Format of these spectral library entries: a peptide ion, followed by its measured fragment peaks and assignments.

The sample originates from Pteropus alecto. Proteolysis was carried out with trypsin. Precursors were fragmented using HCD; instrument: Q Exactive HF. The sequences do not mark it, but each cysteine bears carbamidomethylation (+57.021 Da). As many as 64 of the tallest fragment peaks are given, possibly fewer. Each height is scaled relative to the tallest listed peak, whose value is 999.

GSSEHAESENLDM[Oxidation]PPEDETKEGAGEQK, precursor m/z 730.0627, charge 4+
102.055 64 imm E
110.072 134 imm H
129.102 258 y1-H2O+
130.086 58 y1-NH3+
136.076 59
138.055 62
145.061 38 b2+
147.113 74 y1+
171.077 43
182.045 142
187.071 36 int EG
199.072 60 int SE-H2O
199.108 40
200.139 72
217.081 53 int SE
217.101 36
230.113 50
246.044 41
257.161 43 y2-H2O+
258.145 123 y2-NH3+
263.069 123 int DM[Oxidation]
275.171 76 y2+
470.199 38 a5+
473.218 34 y13+++
498.193 67 b5+
505.570 105 y14+++
514.699 53 b10++
532.271 34 y5+
541.235 38 a6+
548.790 117
549.283 52
554.222 34
569.233 110 b6+
571.241 44 b11++
589.293 112 y6+
684.799 54
693.804 45
698.275 160 b7+
700.312 38 int PEDETK
701.320 48
709.326 306 y13++
710.053 81
714.063 38 p-CH4SO++++
714.567 72
718.337 94 y7+
748.845 61 y14-H2O++
749.346 70 y14-H2O++ isotope
757.851 999 y14++
785.302 55 b8+
799.370 49 y15-CH4SO++
831.369 73 y15++
831.865 82 y15++ isotope
888.880 43 y16++
889.368 54
896.344 53 b9-H2O+
914.346 101 b9+
1011.367 42 b10-NH3+
1028.391 194 b10+
1141.474 35 b11+
1143.477 44
1191.540 37 y11+
1240.503 61
1320.578 37 y12+
1417.632 70 y13+
Chance of being right: 0.99